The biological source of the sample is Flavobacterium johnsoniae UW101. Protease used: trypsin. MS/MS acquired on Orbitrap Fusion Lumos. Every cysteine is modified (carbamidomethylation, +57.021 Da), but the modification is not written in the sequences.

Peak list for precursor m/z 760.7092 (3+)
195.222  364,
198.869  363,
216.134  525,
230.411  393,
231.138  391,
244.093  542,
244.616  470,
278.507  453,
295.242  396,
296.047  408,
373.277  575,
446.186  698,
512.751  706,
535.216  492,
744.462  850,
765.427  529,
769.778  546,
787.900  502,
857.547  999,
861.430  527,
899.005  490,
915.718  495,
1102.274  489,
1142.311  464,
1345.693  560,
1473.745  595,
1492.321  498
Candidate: SKDDIFTEEDNELNEKLIK (confidence 90%)
Modified residues: none
Elemental formula: C98H158N24O38
Monoisotopic mass: 2279.1169 Da
Error: -4.9 ppm
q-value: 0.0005
Protein: OstA family protein (Fjoh_2592, A5FGP3)
Location: 492-510
Precursor neutral mass: 2279.106 Da
Order not fixed by the main ion series: S1-K2, E8-E12, N14-K16, L17-K19
What each peak is: {"y3": 373.277, "y6": 744.462, "y7": 857.547, "y12": 1473.745, "y13++": 787.900, "y14++": 861.430, "b2": 216.134, "b4": 446.186}